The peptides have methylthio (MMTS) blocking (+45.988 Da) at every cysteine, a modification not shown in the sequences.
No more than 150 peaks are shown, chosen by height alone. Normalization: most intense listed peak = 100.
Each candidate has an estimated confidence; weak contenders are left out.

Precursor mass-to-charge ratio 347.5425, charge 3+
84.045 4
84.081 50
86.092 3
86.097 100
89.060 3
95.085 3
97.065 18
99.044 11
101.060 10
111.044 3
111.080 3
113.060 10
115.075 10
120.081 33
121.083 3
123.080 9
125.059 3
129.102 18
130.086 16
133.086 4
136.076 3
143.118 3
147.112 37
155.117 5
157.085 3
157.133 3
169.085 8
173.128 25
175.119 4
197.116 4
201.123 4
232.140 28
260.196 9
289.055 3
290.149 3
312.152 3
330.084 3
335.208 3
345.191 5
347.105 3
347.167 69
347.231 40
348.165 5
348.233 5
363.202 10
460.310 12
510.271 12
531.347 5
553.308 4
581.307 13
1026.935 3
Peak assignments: 84.081 -> immonium K-NH3, 86.097 -> immonium L/I, 120.081 -> immonium F, 121.083 -> immonium F M+1, 129.102 -> y1-H2O, 130.086 -> y1-NH3, 136.076 -> immonium Y, 147.112 -> y1, 173.128 -> internal IS-CO, 201.123 -> internal IS, 260.196 -> y2, 290.149 -> internal AFA, 335.208 -> a3, 345.191 -> b3-H2O, 363.202 -> b3, 460.310 -> y4, 510.271 -> b4, 531.347 -> y5, 553.308 -> a5, 581.307 -> b5
Possible identities:
- KYAFAISIK	near certain
Calculated mass: 1039.6066 Da
Error: -0.9 ppm
Backbone bonds with an ion: 5 of 8
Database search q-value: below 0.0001
Order not shown by the fragments: K1-A3, I6-S7

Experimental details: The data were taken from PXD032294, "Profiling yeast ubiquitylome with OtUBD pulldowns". Derived from Saccharomyces cerevisiae. Protease for the digest: trypsin. The mass spectrometer was Q Exactive.